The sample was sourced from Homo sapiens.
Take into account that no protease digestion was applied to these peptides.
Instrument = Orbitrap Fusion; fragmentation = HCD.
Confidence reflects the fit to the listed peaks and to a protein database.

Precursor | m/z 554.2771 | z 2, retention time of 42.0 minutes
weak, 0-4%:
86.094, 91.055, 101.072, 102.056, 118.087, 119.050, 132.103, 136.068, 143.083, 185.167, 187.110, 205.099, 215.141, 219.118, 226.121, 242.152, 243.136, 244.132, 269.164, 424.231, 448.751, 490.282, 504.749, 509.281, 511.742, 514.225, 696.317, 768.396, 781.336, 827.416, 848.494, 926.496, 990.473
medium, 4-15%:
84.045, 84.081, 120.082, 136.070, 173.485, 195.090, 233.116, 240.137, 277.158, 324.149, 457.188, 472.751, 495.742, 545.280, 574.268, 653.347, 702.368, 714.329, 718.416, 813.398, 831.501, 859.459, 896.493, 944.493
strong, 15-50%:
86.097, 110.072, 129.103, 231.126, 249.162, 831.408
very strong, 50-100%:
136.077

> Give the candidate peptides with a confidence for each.
- YLEKHGFDV | 99%

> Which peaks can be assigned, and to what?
{"84.045": "Imm-E-H2O", "84.081": "Imm-K-NH3", "86.097": "Imm-L/I", "102.056": "Imm-E", "110.072": "Imm-H", "118.087": "y1", "120.082": "Imm-F", "136.077": "Imm-Y", "195.090": "int HG", "205.099": "int GF", "215.141": "int LE-CO", "233.116": "y2", "243.136": "int LE", "249.162": "a2", "277.158": "b2", "457.188": "int HGFD", "472.751": "y8++", "495.742": "b8++", "545.280": "parent-H2O++", "574.268": "y5", "653.347": "b5-H2O", "702.368": "y6", "813.398": "y7-H2O", "831.408": "y7", "944.493": "y8", "990.473": "b8"}

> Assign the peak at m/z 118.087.
m/z 118.087, ion y1, the last residue (V), charge 1+.

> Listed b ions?
b2 and b8.

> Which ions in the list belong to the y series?
y1, y2, y5, y6, y7 and y8.